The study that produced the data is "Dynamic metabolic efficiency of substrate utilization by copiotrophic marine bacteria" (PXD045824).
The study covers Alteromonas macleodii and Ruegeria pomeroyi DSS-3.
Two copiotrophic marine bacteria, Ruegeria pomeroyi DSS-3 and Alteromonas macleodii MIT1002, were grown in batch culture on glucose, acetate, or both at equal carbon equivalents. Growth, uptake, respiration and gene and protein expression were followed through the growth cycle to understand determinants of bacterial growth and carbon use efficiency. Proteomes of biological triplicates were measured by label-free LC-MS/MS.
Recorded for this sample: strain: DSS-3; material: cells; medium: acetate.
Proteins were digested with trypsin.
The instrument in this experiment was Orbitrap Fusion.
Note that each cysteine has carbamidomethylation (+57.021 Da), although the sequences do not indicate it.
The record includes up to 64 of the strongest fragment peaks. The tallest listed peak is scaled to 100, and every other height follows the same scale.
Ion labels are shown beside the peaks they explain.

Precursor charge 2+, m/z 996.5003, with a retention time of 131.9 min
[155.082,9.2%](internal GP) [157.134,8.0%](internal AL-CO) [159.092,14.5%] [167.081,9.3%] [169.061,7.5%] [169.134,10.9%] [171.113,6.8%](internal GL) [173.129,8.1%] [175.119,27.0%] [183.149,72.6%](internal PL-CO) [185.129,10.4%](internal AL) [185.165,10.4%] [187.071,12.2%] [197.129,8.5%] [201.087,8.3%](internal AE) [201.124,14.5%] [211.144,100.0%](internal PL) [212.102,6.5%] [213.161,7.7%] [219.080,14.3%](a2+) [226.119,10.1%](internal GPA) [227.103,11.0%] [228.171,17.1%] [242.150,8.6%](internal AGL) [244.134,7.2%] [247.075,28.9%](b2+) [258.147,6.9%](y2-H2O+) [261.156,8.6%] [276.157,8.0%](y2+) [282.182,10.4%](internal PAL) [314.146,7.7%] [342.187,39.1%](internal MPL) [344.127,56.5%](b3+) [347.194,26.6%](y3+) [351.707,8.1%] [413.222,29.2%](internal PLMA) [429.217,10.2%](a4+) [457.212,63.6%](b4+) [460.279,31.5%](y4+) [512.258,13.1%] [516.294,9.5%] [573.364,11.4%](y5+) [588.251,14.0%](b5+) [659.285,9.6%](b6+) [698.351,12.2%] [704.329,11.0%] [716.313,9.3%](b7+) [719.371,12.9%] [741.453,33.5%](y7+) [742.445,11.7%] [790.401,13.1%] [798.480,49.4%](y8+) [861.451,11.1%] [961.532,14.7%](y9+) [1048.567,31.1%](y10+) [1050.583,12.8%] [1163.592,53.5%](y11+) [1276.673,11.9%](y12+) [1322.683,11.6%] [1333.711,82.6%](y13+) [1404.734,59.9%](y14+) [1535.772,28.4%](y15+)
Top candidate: DMPLMAGLDSYGPALLAEK
Confidence: fairly high
Other possibilities: none close
Chemical formula: C88H142N20O28S2 | Calculated mass: 1990.9744 Da | Intensity explained: 75% | Bond coverage: 15 of 18 | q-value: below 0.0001 | Protein: Aminoglycoside phosphotransferase domain-containing protein (SPO3870, Q5LLQ2) | Protein positions: 135-153 | Taxon: Ruegeria pomeroyi | Neutral mass: 1990.986 Da | Residues the ladder does not order: D1-M2, P13-A14, E18-K19